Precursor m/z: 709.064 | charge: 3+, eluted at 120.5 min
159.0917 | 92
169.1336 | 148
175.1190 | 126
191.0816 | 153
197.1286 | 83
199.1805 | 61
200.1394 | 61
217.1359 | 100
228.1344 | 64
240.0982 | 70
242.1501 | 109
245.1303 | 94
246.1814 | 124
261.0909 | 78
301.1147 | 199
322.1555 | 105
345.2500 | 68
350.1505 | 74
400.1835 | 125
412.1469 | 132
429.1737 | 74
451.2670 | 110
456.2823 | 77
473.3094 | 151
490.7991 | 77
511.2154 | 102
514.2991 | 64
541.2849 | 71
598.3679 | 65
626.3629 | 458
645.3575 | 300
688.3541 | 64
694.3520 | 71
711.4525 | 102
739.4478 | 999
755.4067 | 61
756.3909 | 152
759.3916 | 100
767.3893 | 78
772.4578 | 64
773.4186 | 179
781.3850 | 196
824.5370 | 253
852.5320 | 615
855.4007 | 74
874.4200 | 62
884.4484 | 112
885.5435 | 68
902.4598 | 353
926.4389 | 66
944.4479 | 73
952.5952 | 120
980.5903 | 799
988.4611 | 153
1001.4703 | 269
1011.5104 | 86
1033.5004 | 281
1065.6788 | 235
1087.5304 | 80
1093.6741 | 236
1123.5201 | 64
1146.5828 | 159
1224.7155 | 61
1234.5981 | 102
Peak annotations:
246.1814  y2 +VK
345.2500  y3 +V
473.3094  y4 +Q
228.1344  b2 +[Carbamidomethyl]-GL
626.3629  b5 +RLE
739.4478  b6 +L
852.5320  b7 +I
980.5903  b8 +Q
490.7991  b8++
1093.6741  b9 +L
1224.7155  b10 +M
456.2823  y4-NH3
755.4067  y7-NH3
884.4484  y8-NH3
200.1394  a2
598.3679  a5
711.4525  a6
824.5370  a7
952.5952  a8
1065.6788  a9
429.1737  int EQGN
Best match: [Carbamidomethyl]-GLRLELIQLMEQGNQVVK, 60%; else [Carbamidomethyl]-GLRLELIQLMQEGNQVVK, 5%
Measured neutral mass: 2124.170 Da

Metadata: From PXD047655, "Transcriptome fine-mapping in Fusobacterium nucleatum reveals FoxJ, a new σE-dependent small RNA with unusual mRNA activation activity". The sample was obtained from Fusobacterium nucleatum subsp. nucleatum ATCC 23726. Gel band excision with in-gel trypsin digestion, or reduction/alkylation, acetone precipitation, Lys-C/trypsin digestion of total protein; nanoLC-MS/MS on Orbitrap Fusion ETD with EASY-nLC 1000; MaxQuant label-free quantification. The sample: strain: ATCC 23726; material: cells; genome: NZ_CP028109.1. Proteins were cut into peptides with trypsin. Fragmentation by HCD; spectra measured on Orbitrap Fusion.